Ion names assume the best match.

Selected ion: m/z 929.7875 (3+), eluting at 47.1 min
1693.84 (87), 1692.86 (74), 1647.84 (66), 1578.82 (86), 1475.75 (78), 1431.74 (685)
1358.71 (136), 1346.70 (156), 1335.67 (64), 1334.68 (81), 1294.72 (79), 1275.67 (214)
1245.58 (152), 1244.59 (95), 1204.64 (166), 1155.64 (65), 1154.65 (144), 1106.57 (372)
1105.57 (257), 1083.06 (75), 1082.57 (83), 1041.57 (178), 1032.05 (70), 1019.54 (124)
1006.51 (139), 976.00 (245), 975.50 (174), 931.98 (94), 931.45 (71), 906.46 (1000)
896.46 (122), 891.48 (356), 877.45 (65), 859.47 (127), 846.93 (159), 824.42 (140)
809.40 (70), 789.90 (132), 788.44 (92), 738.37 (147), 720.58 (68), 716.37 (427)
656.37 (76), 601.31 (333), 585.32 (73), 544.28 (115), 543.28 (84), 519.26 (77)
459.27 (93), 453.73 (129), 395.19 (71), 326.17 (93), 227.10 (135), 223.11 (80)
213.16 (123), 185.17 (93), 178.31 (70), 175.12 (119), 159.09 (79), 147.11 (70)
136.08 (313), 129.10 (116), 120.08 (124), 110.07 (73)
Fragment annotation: y1 +R = 175.12; y5 = 544.28; y6 +G = 601.31; y7 +H = 738.37; y8 +A = 809.40; y9 +P = 906.46; y9^2 = 453.73; y10 +L = 1019.54; y11 +S = 1106.57; y13 +EV = 1334.68; y14 +P = 1431.74; y14^2 = 716.37; y15 +F = 1578.82; y15^2 = 789.90; y16 +N = 1692.86; y16^2 = 846.93; y17^2 +V = 896.46; y18^2 +A = 931.98; y19^2 +S = 975.50; y20^2 +L = 1032.05; y21^2 +T = 1082.57; a2 = 223.11; internal PE = 227.10; internal PEV = 326.17; imm. H = 110.07; imm. F = 120.08; imm. Y = 136.08; y19^2 13C = 976.00
Call: YSDNGSTLSAVNFPEVSLPAHGPNASR (99%)
Modifications: none; Molecular formula: C120H183N35O42; Error: +5.3 ppm; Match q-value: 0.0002; Measured neutral mass: 2786.341 Da; Residues the ladder does not order: Y1-S6, E15-V16, P23-S26

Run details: The protein sample was treated with trypsin for digestion. The instrument in this experiment was Orbitrap Fusion Lumos; ions were fragmented by HCD.